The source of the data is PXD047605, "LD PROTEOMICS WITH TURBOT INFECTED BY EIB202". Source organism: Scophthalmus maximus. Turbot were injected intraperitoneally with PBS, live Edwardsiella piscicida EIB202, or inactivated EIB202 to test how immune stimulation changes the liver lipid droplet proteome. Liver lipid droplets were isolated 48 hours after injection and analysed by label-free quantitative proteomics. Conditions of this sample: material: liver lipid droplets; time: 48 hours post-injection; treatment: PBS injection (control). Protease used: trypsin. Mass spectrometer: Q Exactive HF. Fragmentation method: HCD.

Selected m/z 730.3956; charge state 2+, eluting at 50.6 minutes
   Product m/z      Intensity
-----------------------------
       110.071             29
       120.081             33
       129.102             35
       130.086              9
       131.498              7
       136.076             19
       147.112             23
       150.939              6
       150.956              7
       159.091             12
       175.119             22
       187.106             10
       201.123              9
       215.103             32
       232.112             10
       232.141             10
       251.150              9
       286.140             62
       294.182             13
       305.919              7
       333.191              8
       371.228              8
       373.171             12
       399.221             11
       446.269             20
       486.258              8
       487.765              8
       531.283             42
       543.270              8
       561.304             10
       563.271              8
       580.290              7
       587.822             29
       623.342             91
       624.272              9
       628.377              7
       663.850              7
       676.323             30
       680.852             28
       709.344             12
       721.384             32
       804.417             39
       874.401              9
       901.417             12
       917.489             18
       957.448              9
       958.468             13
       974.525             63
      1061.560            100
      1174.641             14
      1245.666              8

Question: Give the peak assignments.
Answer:
175.119	y1
232.141	y2
333.191	y3
446.269	y4
561.304	y5
676.323	y6
804.417	y7
917.489	y8
974.525	y9
487.765	y9++
1061.560	y10
531.283	y10++
1174.641	y11
587.822	y11++
1245.666	y12
623.342	y12++
680.852	y13++
215.103	b2
286.140	b3
399.221	b4
486.258	b5
543.270	b6
187.106	a2
371.228	a4
721.384	p-H2O++
201.123	internal LS

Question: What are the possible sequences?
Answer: VDALSGLKDDLTGR
Assignment confidence: high, 99%